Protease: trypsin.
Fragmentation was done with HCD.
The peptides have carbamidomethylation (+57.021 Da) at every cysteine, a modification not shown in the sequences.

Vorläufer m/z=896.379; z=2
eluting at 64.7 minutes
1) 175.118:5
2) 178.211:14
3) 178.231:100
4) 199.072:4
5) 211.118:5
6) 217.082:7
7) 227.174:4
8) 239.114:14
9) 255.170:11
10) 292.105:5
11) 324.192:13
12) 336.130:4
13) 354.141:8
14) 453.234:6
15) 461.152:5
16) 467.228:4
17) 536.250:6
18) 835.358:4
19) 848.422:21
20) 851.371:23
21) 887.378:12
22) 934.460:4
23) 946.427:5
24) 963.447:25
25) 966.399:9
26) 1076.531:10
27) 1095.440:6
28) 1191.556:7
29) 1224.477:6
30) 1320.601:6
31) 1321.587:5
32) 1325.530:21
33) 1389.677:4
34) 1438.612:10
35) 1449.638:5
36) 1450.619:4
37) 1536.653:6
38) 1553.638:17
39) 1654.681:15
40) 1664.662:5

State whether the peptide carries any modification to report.
No, there is none to report.

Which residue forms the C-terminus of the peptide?
Arginine, i.e. R.

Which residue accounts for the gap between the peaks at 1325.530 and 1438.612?
The two peaks differ by 113.082; this matches leucine or isoleucine (L/I), residue mass 113.084.

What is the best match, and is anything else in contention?
HTDITEEDWEETMR (99%)

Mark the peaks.
  851.371 y6
  1325.530 y10
  1553.638 y12
  1654.681 y13
  239.114 b2
  887.378 parent-H2O++
  1438.612 y11
  966.399 y7
  354.141 b3
  1095.440 y8
  1224.477 y9
  536.250 y4
  175.118 y1
  211.118 a2
  336.130 b3-H2O
  467.228 b4

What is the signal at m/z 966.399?
The peak at m/z 966.399 is assigned to y7, which represents the last 7 residues (DWEETMR), charge 1+.

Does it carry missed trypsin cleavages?
Missed cleavages: none.

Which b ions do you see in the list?
b2, b3 and b4.

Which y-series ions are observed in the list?
y1, y4, y6, y7, y8, y9, y10, y11, y12 and y13.